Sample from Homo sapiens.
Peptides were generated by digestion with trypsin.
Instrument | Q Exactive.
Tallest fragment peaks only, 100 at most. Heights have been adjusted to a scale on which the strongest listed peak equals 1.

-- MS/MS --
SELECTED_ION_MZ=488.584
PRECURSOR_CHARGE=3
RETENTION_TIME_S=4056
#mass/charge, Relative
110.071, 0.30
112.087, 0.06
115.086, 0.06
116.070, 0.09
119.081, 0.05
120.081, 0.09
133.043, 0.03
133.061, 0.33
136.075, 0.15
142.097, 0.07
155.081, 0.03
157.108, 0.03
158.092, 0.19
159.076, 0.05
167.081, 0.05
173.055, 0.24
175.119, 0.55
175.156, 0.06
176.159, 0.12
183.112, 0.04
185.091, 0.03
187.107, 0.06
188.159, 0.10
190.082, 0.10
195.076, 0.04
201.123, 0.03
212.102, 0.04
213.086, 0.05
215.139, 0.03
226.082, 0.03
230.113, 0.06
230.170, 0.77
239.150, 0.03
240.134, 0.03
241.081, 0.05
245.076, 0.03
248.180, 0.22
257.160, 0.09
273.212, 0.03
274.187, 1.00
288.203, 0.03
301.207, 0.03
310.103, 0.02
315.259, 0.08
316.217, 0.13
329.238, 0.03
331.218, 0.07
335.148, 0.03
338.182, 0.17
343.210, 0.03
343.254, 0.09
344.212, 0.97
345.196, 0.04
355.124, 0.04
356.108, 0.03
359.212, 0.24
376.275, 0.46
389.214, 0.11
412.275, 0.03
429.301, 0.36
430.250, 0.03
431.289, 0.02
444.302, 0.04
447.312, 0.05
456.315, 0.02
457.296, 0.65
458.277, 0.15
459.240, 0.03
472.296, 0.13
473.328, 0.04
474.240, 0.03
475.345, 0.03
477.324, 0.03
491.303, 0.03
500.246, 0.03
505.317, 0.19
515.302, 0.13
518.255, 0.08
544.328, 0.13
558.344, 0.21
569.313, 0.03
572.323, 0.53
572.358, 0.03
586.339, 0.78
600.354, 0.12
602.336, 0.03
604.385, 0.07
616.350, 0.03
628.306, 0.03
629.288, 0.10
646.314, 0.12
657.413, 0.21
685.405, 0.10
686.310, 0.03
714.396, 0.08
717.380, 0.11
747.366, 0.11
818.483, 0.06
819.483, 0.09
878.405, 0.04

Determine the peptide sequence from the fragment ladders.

Neutral precursor mass: 1462.730 Da, from m/z 488.584 at charge 3+.

y series, read from the C-terminus, beginning at water plus a proton (19.018):
y1 175.119: +156.101 = R
y2 274.187: +99.068 = V
y3 389.214: +115.027 = D
y4 518.255: +129.041 = E
y5 646.314: +128.059 = Q
y6 747.366: +101.052 = T
y7 878.405: +131.039 = M
Remainder from the last y ion to MH+: 585.33 = residues not identified by this step

b-ion series, N-terminus onward, starting at 1.007 (a proton):
b1 344.212: +343.205 = N with the terminal +229.16
b2 457.296: +113.084 = L/I
b3 586.339: +129.043 = E
b4 717.380: +131.041 = M

Sequence matched: [TMT6plex]-NIEMTQEDVR (theoretical mass 1462.729 Da). Note that the steps do not separate L from I.

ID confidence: 99%
Marked peaks: 175.119: y1 +R, 274.187: y2 +V, 389.214: y3 +D, 518.255: y4 +E, 646.314: y5 +Q, 747.366: y6 +T, 878.405: y7 +M, 344.212: b1 +[TMT6plex]-N, 457.296: b2 +I, 586.339: b3 +E, 717.380: b4 +M, 157.108: y1-H2O, 158.092: y1-NH3, 257.160: y2-NH3, 500.246: y4-H2O, 628.306: y5-H2O, 629.288: y5-NH3, 569.313: b3-NH3, 316.217: a1, 429.301: a2, 558.344: a3, 212.102: TQ-H2O internal, 230.113: TQ internal, 245.076: ED internal, 112.087: Imm-R-NH3, 230.170: cleaved tag